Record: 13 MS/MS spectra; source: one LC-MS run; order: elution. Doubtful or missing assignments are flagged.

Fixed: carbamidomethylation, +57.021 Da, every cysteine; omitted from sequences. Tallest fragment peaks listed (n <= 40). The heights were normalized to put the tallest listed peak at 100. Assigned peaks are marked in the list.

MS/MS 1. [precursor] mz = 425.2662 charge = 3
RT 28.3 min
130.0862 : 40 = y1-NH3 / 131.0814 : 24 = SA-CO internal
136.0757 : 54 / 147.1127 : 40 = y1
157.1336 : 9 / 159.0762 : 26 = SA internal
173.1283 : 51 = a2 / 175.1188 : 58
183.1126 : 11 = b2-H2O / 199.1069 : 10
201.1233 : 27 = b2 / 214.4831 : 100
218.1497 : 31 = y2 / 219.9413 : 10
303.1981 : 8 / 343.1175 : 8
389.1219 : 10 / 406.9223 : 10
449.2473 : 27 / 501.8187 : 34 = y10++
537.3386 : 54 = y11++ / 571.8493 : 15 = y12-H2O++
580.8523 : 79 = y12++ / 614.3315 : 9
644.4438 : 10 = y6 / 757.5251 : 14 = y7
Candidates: {"LSAGSTLKKAVAK": "probable"}
Neutral mass: 1272.777 Da

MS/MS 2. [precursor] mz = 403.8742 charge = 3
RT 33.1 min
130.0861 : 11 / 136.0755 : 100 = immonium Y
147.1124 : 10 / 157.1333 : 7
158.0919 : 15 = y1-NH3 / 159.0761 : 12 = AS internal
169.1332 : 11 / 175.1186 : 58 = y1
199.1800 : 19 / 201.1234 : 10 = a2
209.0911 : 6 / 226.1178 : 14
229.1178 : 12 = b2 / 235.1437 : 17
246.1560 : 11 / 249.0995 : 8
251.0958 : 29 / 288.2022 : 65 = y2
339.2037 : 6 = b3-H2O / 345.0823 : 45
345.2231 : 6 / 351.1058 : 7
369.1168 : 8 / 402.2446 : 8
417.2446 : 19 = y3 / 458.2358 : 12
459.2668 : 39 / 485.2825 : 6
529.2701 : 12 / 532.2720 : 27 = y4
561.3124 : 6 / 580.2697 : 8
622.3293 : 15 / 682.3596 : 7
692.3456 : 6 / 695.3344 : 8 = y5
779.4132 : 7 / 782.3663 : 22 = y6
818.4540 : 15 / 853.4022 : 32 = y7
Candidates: {"LDKASYDELR": "confident"}
Neutral mass: 1208.601 Da

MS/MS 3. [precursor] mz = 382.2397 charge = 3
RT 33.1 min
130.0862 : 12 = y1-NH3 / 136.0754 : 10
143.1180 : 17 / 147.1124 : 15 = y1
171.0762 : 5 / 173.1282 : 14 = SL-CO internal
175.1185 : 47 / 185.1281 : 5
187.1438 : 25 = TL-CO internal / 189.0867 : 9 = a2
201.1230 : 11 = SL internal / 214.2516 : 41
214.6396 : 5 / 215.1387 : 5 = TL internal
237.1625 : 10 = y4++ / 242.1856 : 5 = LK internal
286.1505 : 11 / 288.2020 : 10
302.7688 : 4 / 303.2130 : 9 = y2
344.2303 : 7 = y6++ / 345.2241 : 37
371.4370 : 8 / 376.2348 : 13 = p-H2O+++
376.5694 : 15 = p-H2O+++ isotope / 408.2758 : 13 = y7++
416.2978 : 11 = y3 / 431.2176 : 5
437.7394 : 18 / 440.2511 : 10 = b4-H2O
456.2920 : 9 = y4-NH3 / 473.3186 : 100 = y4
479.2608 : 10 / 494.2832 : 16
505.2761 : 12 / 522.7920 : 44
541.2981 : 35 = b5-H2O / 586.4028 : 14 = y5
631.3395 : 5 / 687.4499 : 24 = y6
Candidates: {"ESLKTLGLRK": "confident"}
Neutral mass: 1143.697 Da

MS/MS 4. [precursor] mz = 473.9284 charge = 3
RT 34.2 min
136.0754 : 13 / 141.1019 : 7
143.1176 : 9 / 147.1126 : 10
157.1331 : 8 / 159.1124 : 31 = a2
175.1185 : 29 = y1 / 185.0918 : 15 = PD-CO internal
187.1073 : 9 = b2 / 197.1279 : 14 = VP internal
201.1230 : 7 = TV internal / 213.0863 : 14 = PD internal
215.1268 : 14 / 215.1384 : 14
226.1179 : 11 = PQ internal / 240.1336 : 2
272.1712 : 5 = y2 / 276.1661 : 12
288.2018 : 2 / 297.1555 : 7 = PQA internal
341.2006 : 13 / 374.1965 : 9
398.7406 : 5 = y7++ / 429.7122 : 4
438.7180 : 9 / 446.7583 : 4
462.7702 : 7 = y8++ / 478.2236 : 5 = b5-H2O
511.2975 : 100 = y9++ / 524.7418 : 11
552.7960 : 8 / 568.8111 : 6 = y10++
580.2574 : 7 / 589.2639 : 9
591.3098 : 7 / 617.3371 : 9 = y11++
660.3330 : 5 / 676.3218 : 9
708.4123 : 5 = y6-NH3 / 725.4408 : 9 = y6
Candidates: {"SVPDPQAPTVRPR": "confident"}
Neutral mass: 1418.763 Da

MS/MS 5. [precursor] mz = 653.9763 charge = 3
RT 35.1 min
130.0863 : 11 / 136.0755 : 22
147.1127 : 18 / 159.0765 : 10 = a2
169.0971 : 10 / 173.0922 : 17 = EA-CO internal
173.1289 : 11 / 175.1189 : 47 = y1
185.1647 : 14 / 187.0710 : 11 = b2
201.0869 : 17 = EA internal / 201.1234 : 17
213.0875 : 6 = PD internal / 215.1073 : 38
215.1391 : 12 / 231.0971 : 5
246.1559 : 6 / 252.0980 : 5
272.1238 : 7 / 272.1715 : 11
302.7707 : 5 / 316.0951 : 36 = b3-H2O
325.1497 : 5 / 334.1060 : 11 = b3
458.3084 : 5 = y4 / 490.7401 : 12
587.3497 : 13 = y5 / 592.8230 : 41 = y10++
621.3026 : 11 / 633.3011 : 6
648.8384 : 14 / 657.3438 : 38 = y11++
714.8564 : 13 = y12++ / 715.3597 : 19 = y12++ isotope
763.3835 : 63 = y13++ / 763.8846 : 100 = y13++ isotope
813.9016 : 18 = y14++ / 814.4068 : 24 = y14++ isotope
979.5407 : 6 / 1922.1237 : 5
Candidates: {"EGM(+15.99)TPDEPQRTDEALVR": "confident"}
Neutral mass: 1958.907 Da

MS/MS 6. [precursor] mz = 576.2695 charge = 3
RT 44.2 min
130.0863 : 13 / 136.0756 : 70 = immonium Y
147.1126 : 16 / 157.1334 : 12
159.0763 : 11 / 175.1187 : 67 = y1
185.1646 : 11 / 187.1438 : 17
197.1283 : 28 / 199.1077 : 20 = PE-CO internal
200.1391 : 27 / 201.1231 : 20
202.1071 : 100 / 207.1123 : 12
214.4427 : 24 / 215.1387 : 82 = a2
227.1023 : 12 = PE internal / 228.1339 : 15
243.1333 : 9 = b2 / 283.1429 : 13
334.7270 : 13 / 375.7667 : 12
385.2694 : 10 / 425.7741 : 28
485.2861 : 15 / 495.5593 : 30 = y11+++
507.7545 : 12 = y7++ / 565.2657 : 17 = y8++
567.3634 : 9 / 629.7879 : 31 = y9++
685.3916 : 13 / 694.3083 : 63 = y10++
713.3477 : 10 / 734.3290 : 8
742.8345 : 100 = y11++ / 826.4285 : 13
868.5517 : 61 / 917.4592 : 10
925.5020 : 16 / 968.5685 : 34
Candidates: {"EIPEEDRDYYLER": "confident"}
Neutral mass: 1725.787 Da

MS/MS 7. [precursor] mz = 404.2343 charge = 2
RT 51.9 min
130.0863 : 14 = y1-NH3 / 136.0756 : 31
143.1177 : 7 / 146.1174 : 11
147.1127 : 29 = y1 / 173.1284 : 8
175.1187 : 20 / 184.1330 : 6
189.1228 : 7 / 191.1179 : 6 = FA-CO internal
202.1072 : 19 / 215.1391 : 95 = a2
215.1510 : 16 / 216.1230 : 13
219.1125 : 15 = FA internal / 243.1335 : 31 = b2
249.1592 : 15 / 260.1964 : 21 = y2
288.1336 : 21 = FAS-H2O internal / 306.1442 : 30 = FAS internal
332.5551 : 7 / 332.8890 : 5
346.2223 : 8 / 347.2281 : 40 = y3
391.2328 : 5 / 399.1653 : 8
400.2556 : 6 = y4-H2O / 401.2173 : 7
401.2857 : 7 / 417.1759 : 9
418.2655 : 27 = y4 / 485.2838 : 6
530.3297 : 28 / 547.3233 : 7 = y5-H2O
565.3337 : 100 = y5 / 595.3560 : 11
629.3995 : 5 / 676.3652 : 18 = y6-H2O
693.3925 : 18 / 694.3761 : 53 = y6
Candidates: {"LEFASLK": "confident"}
Neutral mass: 806.454 Da

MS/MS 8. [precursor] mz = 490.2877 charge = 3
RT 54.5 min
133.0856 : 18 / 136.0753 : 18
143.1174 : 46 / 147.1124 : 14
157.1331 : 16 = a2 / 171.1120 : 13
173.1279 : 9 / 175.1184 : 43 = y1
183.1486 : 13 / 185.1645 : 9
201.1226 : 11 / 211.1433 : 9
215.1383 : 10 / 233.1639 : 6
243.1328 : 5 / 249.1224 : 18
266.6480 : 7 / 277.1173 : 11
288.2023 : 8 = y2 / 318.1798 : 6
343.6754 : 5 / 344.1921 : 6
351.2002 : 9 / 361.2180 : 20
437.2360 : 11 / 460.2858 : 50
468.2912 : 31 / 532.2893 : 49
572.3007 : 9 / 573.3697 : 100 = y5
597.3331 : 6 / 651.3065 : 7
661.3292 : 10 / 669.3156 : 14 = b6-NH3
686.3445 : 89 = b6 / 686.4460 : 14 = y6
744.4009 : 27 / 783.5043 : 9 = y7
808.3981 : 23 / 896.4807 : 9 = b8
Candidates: {"ALLQEMPLTALLR": "possible"}
Neutral mass: 1467.841 Da

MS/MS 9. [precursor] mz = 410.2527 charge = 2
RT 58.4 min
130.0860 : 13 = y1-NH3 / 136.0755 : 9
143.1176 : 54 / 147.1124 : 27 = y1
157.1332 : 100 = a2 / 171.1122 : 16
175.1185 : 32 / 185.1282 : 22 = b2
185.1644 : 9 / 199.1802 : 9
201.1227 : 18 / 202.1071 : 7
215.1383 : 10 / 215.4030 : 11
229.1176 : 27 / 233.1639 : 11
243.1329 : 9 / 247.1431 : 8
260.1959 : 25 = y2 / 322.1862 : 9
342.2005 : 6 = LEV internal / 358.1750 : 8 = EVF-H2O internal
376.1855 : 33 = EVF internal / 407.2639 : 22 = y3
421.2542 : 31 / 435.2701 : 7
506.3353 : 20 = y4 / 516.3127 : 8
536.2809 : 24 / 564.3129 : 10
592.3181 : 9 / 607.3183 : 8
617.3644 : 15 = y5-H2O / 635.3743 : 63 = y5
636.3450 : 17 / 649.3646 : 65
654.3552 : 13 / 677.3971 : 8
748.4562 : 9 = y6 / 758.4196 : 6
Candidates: {"ALEVFIK": "confident"}
Neutral mass: 818.491 Da

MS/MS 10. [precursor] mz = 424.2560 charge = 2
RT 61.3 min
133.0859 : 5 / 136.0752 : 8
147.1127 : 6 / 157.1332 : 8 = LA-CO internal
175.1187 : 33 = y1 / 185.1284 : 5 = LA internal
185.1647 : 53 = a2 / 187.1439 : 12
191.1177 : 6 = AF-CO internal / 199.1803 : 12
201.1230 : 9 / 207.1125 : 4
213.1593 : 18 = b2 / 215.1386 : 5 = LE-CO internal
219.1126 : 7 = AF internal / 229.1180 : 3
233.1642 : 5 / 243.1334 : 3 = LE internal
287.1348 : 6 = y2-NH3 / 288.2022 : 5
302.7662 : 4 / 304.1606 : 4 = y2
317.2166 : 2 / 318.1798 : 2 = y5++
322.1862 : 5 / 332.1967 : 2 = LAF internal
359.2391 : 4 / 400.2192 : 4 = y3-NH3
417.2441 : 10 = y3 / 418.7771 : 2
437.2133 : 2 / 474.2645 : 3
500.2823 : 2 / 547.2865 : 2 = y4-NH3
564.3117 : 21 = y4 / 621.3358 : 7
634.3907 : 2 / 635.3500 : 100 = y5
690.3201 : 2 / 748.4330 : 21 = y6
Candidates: {"VLAFLER": "possible", "VIAFLER": "possible"}
Mass alone cannot separate the I and L versions.
Neutral mass: 846.497 Da

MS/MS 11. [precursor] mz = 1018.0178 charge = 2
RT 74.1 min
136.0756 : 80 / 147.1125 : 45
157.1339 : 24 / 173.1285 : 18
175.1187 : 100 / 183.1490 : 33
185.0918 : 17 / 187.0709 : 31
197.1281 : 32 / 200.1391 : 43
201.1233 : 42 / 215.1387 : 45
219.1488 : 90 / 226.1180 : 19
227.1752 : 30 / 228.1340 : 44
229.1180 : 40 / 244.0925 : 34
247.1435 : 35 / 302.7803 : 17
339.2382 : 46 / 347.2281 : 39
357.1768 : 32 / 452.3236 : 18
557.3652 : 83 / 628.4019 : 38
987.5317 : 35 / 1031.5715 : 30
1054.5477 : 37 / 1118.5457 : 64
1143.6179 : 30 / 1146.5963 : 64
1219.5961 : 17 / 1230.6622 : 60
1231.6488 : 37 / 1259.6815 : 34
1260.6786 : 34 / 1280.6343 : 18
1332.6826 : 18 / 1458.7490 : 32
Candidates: no peptide assigned
Neutral mass: 2034.021 Da

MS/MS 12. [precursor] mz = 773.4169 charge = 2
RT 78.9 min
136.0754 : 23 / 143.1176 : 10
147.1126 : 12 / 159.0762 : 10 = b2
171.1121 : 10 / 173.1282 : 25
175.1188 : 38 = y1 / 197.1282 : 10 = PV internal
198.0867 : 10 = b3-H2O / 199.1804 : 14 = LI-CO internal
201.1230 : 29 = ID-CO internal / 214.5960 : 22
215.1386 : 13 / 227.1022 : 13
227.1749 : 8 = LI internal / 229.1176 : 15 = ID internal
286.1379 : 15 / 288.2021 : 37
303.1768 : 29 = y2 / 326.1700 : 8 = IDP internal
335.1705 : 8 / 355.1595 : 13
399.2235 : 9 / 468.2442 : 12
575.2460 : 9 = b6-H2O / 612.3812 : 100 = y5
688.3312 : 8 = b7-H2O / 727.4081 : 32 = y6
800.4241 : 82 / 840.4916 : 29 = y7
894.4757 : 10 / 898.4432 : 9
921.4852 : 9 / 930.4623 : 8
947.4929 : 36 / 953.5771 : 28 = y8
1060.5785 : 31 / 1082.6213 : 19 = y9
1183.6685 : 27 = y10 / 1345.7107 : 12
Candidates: {"GTGFTELIDPVIQR": "confident"}
Neutral mass: 1544.819 Da

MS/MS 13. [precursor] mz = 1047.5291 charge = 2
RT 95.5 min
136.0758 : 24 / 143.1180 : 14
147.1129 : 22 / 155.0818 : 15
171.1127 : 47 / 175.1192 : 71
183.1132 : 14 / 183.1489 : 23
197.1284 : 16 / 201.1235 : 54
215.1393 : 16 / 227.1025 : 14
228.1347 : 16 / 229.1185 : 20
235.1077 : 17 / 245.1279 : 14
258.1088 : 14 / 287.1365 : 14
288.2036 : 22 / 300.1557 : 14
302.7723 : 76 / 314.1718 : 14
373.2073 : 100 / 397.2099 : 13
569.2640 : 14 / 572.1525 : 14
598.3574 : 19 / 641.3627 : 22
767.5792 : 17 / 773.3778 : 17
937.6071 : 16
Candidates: unknown
Neutral mass: 2093.044 Da

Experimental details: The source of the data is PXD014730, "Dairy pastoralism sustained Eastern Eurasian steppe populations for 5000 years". Sample details: organism: Homo sapiens (ancient); material: dental calculus; extract: demineralized, SP3 protein extraction. The digest was prepared with trypsin. Tandem mass spectra were obtained on Q Exactive.